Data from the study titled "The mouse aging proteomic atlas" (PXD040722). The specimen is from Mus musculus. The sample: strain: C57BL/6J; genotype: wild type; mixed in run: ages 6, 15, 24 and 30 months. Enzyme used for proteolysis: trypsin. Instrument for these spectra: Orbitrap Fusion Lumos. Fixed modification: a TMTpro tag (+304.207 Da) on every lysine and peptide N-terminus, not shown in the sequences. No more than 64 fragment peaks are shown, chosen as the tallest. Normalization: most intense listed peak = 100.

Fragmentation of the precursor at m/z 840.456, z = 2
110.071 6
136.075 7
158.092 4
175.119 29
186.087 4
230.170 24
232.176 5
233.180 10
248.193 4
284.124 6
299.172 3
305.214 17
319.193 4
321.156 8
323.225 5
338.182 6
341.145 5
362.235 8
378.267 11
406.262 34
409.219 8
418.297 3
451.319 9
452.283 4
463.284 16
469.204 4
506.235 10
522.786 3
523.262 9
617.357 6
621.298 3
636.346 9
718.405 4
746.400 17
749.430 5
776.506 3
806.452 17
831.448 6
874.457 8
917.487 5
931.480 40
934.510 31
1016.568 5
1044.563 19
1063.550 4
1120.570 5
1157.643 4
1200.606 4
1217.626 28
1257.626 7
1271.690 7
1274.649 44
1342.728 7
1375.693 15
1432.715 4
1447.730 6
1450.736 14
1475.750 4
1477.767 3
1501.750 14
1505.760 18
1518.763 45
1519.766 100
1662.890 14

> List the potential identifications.
1) TGPGEQGLLNAYR, probability 99%

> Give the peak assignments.
136.075 (immonium Y), 158.092 (y1-NH3), 175.119 (y1), 186.087 (int(QG)), 284.124 (int(PGE)), 299.172 (int(QGL)), 305.214 (intact tag), 321.156 (y2-NH3), 338.182 (y2), 341.145 (int(GPGE)), 378.267 (a1), 406.262 (b1), 409.219 (y3), 463.284 (b2), 469.204 (int(PGEQG)), 506.235 (y4-NH3), 523.262 (y4), 617.357 (b4), 636.346 (y5), 718.405 (a5), 746.400 (b5), 749.430 (y6), 806.452 (y7), 831.448 (precursor-H2O(2+)), 874.457 (b6), 917.487 (y8-NH3), 931.480 (b7), 934.510 (y8), 1016.568 (a8), 1044.563 (b8), 1063.550 (y9), 1120.570 (y10), 1157.643 (b9), 1200.606 (y11-NH3), 1217.626 (y11), 1257.626 (y12-NH3), 1271.690 (b10), 1274.649 (y12), 1342.728 (b11)

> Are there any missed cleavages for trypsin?
The peptide contains none.

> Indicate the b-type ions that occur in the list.
b1, b2, b4, b5, b6, b7, b8, b9, b10 and b11.